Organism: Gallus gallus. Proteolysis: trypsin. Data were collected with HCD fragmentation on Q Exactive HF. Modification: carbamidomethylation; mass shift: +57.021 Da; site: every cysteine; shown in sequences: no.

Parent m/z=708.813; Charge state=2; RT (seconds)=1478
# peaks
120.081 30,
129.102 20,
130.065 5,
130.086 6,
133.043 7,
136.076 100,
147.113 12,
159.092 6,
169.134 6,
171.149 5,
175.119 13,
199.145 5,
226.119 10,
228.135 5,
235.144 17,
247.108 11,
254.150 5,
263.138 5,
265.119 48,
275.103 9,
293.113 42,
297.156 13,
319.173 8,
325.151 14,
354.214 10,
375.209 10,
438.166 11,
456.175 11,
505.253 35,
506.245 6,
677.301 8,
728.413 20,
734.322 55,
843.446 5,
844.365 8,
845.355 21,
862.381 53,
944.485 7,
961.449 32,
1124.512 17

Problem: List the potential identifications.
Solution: EYYVQGGDWGSR - confident

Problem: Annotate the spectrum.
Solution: immonium Y 136.076, y7 734.322, y8 862.381, a2 265.119, b2 293.113, y4 505.253, y9 961.449, y8-NH3 845.355, y10 1124.512, internal YV-CO 235.144, y1 175.119, b3 456.175, b3-H2O 438.166, b2-H2O 275.103, y3 319.173, y8-H2O 844.365, y6 677.301, immonium W 159.092, internal YV 263.138, internal VQ 228.135

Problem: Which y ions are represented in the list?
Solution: y1, y3, y4, y6, y7, y8, y9 and y10.

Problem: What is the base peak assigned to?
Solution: m/z 136.076 is due to immonium Y, that is, the immonium ion of tyrosine.

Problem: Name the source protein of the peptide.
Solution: Epoxide hydrolase 1 (EPHX1L, E1C7F4), residues 248 to 259.

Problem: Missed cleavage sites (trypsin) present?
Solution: Count: 0.